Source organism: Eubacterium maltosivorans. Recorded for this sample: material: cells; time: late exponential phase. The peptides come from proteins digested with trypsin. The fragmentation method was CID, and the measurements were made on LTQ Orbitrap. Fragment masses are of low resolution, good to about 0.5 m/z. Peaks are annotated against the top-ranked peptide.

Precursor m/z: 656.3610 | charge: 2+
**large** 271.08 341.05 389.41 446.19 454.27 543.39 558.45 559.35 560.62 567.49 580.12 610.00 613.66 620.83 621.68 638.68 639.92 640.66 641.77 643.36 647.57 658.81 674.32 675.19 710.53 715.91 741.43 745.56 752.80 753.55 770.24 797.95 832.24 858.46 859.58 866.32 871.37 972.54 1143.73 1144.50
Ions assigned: 389.41 (y(3)), 446.19 (y(4)), 559.35 (y(5)), 674.32 (y(6)), 745.56 (y(7)), 858.46 (y(8)), 1143.73 (y(11)), 620.83 (y(12)(2+)), 341.05 (b(4)), 454.27 (b(5)), 567.49 (b(6)), 753.55 (b(8)), 866.32 (b(9)), 647.57 (parent-18(2+)), 859.58 (y(8) isotope)
Match: APGDILADLGLEK
Confidence: near certain
Formula: C58H98N14O20 | Calculated mass: 1310.7082 Da | Matched intensity: 45% | Cleavages seen: 9 of 12 | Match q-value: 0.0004 | Source protein: ATPase (CPZ25_004460, A0A4V1GLQ5) | Protein positions: 234-246 | Precursor neutral mass: 1310.707 Da | Stretches of unproven order: G3-D4, L11-K13